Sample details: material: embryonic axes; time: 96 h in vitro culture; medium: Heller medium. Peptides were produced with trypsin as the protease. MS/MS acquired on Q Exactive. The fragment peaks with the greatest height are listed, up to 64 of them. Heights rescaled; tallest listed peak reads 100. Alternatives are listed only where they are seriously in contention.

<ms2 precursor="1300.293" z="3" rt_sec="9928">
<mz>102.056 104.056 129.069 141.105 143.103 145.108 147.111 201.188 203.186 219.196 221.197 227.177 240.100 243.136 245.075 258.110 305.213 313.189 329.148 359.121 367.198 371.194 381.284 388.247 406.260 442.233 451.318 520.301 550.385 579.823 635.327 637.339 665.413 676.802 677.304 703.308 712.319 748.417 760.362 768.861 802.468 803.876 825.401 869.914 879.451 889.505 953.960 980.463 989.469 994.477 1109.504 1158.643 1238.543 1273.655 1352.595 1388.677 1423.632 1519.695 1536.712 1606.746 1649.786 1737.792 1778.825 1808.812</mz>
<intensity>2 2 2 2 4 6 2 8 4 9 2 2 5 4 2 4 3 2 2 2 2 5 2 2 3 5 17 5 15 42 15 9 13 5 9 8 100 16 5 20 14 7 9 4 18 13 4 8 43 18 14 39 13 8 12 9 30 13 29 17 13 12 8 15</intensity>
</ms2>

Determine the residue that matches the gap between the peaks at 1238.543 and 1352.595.
Taking the difference yields 114.052, in agreement with asparagine (N), residue mass 114.043.

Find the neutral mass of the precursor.
Mass (neutral) 3897.857 Da, computed as (m/z − 1.00728) × 3.

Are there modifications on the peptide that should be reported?
Yes, record an iTRAQ 8-plex tag on the N-terminus and an iTRAQ 8-plex tag on K30.

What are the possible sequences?
(itraq8)-TNDLMDDENALLEQALAMSMDDPATSHDVK(itraq8)
Match probability: 0.99
Not ruled out: none found

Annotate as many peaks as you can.
245.08 [int(DE)] | 258.11 [int(EQ)] | 305.21 [cleaved tag] | 359.12 [int(DEN)] | 371.19 [int(LEQ)] | 406.26 [b(1)] | 451.32 [y(1)] | 520.30 [b(2)] | 550.39 [y(2)] | 579.82 [y(8)^2] | 635.33 [b(3)] | 637.34 [y(9)^2] | 665.41 [y(3)] | 748.42 [b(4)] | 760.36 [y(11)^2] | 802.47 [y(4)] | 803.88 [y(12)^2] | 879.45 [b(5)] | 889.51 [y(5)] | 994.48 [b(6)] | 1109.50 [b(7)] | 1158.64 [y(8)] | 1238.54 [b(8)] | 1273.66 [y(9)] | 1352.60 [b(9)] | 1388.68 [y(10)] | 1423.63 [b(10)] | 1519.70 [b(11)-NH3] | 1536.71 [b(11)] | 1606.75 [y(12)] | 1649.79 [b(12)] | 1737.79 [y(13)] | 1778.83 [b(13)] | 1808.81 [y(14)]